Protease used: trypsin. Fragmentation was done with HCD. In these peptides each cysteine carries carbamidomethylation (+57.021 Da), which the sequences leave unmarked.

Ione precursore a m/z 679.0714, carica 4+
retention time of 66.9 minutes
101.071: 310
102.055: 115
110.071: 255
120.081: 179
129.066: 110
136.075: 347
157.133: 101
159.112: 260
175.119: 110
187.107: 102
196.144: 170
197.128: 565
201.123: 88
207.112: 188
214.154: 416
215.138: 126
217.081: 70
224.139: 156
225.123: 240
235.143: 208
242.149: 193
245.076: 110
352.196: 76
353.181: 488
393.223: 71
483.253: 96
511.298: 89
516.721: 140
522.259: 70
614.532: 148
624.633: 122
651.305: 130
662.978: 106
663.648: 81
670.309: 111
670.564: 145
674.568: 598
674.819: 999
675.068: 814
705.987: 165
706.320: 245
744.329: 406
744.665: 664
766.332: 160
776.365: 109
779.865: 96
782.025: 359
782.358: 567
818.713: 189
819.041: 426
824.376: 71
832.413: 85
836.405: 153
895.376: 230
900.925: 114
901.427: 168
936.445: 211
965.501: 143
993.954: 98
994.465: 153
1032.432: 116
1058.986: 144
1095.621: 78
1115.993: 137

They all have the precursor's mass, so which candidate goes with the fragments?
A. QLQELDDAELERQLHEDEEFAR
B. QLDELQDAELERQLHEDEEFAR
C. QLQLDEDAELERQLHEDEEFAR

Selected: C, QLQLDEDAELERQLHEDEEFAR.

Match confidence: 99%
Peak assignments:
a1	101.07
imm(E)	102.06
imm(H)	110.07
imm(F)	120.08
y1	175.12
a2	214.15
internal-DE-CO	217.08
b2-H2O	224.14
b2-NH3	225.12
b2	242.15
internal-DE	245.08
b3-H2O	352.20
b3-NH3	353.18
y3	393.22
y8++	516.72
y4	522.26
y15+++	624.63
y5	651.31
y16+++	662.98
p-H2O++++	674.57
p-NH3++++	674.82
p-NH3++++ iso1	675.07
y17+++	705.99
y17+++ iso1	706.32
y18+++	744.33
y18+++ iso1	744.67
y6	766.33
b13-NH3++	776.37
y12++	779.87
y19+++	782.03
y19+++ iso1	782.36
b7-H2O	824.38
b14-H2O++	832.41
y13++	836.41
y7	895.38
y14++	900.93
y14++ iso1	901.43
y15++	936.45
y16++	993.95
y16++ iso1	994.47
y8	1032.43
y18++	1115.99